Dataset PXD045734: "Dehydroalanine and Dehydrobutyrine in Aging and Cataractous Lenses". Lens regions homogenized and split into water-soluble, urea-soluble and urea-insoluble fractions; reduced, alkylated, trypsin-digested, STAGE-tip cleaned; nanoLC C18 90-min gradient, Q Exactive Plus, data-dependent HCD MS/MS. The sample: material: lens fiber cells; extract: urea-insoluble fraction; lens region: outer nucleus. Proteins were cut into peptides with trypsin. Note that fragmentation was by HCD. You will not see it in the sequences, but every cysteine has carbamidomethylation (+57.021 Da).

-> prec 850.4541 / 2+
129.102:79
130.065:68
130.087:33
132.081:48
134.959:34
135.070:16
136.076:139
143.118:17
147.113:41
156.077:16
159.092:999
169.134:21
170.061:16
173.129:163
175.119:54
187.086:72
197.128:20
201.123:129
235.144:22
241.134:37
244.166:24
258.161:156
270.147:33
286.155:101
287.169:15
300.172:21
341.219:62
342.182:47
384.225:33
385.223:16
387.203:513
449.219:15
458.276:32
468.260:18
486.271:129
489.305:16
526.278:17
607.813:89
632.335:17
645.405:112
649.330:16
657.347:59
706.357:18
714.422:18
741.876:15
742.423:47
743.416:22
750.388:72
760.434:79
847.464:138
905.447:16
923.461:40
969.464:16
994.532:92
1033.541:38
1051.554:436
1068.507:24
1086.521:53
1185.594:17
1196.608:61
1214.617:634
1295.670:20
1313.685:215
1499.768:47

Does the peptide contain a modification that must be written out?
No, none.

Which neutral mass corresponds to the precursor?
It comes to 1698.894 Da, via (m/z − 1.00728) × 2.

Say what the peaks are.
  147.11 y1 +K
  489.31 y5
  645.41 y6 +R
  760.43 y7 +D
  847.46 y8 +S
  994.53 y9 +F
  1051.55 y10 +G
  526.28 y10++
  1214.62 y11 +Y
  607.81 y11++
  1313.69 y12 +V
  657.35 y12++
  1499.77 y13 +W
  750.39 y13++
  201.12 b2 +SL
  387.20 b3 +W
  486.27 b4 +V
  649.33 b5 +Y
  706.36 b6 +G
  129.10 y1-H2O
  130.09 y1-NH3
  742.42 y7-H2O
  1033.54 y10-H2O
  1196.61 y11-H2O
  1295.67 y12-H2O
  741.88 y13-NH3++
  468.26 b4-H2O
  173.13 a2
  458.28 a4
  258.16 internal WV-CO
  286.16 internal WV
  300.17 internal LW
  449.22 internal WVY
  136.08 imm(Y)
  159.09 imm(W)

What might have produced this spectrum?
SLWVYGFSDRVGSVK, probability 99%

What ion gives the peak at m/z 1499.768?
m/z 1499.768 corresponds to y13, i.e. the last 13 residues (WVYGFSDRVGSVK), charge 1+.

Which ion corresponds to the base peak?
The peak at m/z 159.092 is the ion imm(W), which here means the immonium ion of tryptophan.